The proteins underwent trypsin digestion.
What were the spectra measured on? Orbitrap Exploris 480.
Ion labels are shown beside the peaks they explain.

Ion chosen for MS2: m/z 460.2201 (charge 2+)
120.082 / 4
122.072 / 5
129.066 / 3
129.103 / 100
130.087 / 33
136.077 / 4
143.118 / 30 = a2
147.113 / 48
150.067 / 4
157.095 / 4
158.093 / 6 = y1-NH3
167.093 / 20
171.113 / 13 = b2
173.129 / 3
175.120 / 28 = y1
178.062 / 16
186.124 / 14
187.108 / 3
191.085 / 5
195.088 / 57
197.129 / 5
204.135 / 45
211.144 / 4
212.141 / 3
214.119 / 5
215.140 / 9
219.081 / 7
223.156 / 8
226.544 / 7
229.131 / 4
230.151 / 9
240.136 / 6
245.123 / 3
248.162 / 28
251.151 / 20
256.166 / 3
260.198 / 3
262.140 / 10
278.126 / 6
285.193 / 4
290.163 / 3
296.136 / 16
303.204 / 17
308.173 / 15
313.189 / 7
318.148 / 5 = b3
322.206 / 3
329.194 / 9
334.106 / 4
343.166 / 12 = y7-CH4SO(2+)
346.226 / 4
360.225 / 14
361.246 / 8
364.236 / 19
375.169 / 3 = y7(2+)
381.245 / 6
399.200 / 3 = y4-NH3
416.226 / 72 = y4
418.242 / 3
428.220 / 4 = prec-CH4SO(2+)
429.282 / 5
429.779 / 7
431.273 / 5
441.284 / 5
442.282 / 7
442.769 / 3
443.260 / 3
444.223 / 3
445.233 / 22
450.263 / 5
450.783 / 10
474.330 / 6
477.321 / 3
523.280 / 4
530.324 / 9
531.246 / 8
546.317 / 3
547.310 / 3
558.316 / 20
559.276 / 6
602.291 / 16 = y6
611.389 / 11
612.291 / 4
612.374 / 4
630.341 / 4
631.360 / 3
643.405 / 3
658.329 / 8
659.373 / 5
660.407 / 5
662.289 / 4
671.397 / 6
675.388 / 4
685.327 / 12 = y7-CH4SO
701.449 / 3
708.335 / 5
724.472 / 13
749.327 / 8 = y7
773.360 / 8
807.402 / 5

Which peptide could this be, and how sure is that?
GLM[Oxidation]ADPSGR
Match confidence: 0.98
Probably co-isolated: GHLHIITK (2+), giving 147.11 y1 | 195.09 b2 | 248.16 y2 | 308.17 b3 | 361.25 y3 | 445.23 b4 | 474.33 y4 | 558.32 b5 | 611.39 y5 | 671.40 b6 | 724.47 y6